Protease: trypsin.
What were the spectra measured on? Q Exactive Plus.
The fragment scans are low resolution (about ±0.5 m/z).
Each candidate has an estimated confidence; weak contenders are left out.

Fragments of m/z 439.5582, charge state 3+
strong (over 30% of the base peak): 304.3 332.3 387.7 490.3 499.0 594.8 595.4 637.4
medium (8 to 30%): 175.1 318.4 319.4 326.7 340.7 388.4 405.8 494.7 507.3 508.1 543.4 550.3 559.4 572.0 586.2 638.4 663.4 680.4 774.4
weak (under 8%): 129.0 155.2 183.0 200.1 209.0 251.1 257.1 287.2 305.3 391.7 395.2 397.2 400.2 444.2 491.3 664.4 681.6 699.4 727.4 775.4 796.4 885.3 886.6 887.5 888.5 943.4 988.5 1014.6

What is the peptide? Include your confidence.
1) KAETIHFGEER (99%)

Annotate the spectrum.
y1 = 175.1, y2-17 = 287.2, y2 = 304.3, b6^2 = 340.7, y6^2 = 387.7, y10^3 = 397.2, y7^2 = 444.2, y4 = 490.3, y4 M+1 = 491.3, y8^2 = 494.7, b9^2 = 507.3, b5 = 543.4, y9-18^2 = 550.3, y9^2 = 559.4, b10^2 = 572.0, y10^2 = 594.8, y5 = 637.4, y5 M+1 = 638.4, b6-17 = 663.4, b6-17 M+1 = 664.4, b6 = 680.4, b6 M+1 = 681.6, y6 = 774.4, y6 M+1 = 775.4, y7 = 887.5, y7 M+1 = 888.5, y8 = 988.5